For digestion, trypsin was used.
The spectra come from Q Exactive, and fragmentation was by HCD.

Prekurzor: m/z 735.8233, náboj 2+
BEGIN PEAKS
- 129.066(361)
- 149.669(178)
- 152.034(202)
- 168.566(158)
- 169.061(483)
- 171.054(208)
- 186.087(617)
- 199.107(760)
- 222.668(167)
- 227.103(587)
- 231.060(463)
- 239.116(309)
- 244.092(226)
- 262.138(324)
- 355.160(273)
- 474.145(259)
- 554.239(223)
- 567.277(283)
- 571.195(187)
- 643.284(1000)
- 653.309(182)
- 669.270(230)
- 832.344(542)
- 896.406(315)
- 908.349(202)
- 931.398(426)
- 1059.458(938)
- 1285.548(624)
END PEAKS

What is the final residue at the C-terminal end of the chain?
Residue: lysine (K).

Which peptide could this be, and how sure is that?
- GQPEGAVYDYEDK: 99%

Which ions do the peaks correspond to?
129.066 is int GA, 169.061 is b2-NH3, 186.087 is b2, 199.107 is int PE-CO, 227.103 is int PE, 262.138 is y2, 355.160 is int QPE, 554.239 is y4, 643.284 is y11(2+), 669.270 is y5, 832.344 is y6, 931.398 is y7, 1059.458 is y9, 1285.548 is y11

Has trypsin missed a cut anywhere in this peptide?
None.

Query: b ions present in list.
b2.